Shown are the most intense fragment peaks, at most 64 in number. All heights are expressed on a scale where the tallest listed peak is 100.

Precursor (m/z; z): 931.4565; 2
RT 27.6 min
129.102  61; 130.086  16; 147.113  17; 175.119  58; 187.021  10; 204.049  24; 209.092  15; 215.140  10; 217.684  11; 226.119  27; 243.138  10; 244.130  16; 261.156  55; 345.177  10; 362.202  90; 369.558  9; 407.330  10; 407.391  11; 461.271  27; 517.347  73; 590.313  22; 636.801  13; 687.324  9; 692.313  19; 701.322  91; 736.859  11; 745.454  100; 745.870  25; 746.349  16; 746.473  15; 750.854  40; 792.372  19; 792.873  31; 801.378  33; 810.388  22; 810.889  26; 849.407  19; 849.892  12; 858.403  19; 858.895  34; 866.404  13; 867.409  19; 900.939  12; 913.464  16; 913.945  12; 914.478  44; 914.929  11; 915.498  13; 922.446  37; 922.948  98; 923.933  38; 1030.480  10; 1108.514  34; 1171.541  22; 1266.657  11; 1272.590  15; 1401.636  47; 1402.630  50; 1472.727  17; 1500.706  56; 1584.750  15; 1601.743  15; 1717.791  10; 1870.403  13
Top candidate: LEESHNRFSATEVTNK - very high
Modified residues: none
Formula: C78H124N24O29
Calculated monoisotopic mass: 1860.8966 Da
Share of listed intensity explained: 61%
Bond coverage: 10 of 15
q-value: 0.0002
Protein's organism: Mus musculus
Order taken from the database: L1-E2, S4-H5, N6-R7, F8-A10
Explained peaks: y(1)-18 129.102 | y(1)-17 130.086 | y(1) 147.113 | a(2) 215.140 | b(2) 243.138 | y(2)-17 244.130 | y(2) 261.156 | y(3)-17 345.177 | y(3) 362.202 | y(4) 461.271 | y(5) 590.313 | b(11)^2+ 636.801 | b(12)^2+ 701.322 | y(13)-18^2+ 736.859 | y(13)^2+ 745.870 | b(13)^2+ 750.854 | b(14)-18^2+ 792.372 | b(14)-17^2+ 792.873 | b(14)^2+ 801.378 | y(14)^2+ 810.388 | y(14)^2+ M+1 810.889 | b(15)-18^2+ 849.407 | b(15)-17^2+ 849.892 | b(15)^2+ 858.403 | b(7) 866.404 | prec-18^2+ 922.446 | prec-17^2+ 922.948 | b(10) 1171.541 | y(11) 1266.657 | b(11) 1272.590 | b(12) 1401.636 | b(12) M+1 1402.630 | y(13)-18 1472.727 | b(13) 1500.706 | b(14) 1601.743

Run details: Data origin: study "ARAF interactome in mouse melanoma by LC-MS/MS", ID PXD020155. This sample is of Mus musculus origin. Recorded for this sample: strain: NRAS-mutated mouse melanoma cells; material: cultured melanoma cells; medium: HAM F-12 with 10% fetal bovine serum; extract: anti-ARAF immunoprecipitation, on-bead tryptic digest. Peptides were produced with trypsin as the protease. MS instrument: Q Exactive HF-X | fragmentation: HCD.